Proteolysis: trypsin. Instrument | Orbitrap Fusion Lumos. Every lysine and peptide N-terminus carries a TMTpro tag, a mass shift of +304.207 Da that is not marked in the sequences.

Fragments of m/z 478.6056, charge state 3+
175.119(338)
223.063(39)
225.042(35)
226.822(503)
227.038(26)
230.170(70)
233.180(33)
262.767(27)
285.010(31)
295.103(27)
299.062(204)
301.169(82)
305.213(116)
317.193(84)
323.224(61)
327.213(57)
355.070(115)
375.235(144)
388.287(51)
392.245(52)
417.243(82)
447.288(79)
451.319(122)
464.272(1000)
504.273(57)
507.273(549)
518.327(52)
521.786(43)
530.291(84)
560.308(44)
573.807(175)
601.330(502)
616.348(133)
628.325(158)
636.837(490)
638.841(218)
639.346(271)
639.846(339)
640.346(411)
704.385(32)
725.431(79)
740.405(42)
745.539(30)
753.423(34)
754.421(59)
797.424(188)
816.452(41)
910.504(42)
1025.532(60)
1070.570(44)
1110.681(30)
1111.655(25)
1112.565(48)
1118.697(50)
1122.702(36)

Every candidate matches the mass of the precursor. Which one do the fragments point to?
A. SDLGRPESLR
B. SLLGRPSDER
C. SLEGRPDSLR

Selected: A, SDLGRPESLR. Matches (b and y ions) = 12 for A, 3 for B and 6 for C.

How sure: secure
Matched peaks: y1 (175.119), y5 2+ (301.169), tag ion (305.213), LGR internal (327.213), y3 (375.235), b1 (392.245), b5 2+ (417.243), y8 2+ (464.272), y4 (504.273), b2 (507.273), y9 2+ (521.786), b7 2+ (530.291), b8 2+ (573.807), y5 (601.330), y6-NH3 (740.405), y7-NH3 (797.424), b5-NH3 (816.452), y8-NH3 (910.504), y9-NH3 (1025.532)